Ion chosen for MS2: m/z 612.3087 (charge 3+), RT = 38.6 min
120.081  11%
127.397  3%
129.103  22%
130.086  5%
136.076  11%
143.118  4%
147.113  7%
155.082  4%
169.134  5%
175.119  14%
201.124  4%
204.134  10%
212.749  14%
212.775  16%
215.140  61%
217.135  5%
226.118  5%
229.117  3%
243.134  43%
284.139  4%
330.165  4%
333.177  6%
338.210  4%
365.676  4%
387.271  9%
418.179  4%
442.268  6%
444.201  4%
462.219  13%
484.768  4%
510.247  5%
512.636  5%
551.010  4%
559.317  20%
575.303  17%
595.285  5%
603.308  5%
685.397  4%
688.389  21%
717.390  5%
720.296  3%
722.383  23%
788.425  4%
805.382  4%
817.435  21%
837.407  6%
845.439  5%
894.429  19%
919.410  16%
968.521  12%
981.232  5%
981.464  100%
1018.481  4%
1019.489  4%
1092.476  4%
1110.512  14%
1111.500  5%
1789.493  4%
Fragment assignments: y1-18 (129.103), y1-17 (130.086), y1 (147.113), y2 (204.134), y3 (333.177), b6-18^2 (365.676), y4 (462.219), y5 (575.303), y6 (688.389), b7 (805.382), y7 (817.435), b8 (919.410), b9 (1018.481), b9 isotope (1019.489)
Suggested sequence: KLEEM[+15.9949]TGNVELLEEGK - 99%
Mods: oxidation on M5
Monoisotopic mass: 1833.9030 Da
Share of listed intensity explained: 24%
Bonds covered: 9 of 15
Protein match: Myosin-11a isoform X1 (myh11a, A0A8M9QFE6)
Protein positions: 1386-1401
Species: Danio rerio
Observed mass: 1833.904 Da
Order taken from the database: K1-G7
Probably mixed in: LESGDYGDLVR/2 at m/z 612.30, with y1 (175.119), b2 (243.134), b3 (330.165), y3 (387.271), y5 (559.317), y6 (722.383), y7 (837.407), y8 (894.429), y9 (981.464), y10 (1110.512)

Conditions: The sample was taken from Danio rerio. Conditions of this sample: material: gastrointestinal tract. The protease here was trypsin. Instrument = Q Exactive HF; fragmentation = HCD.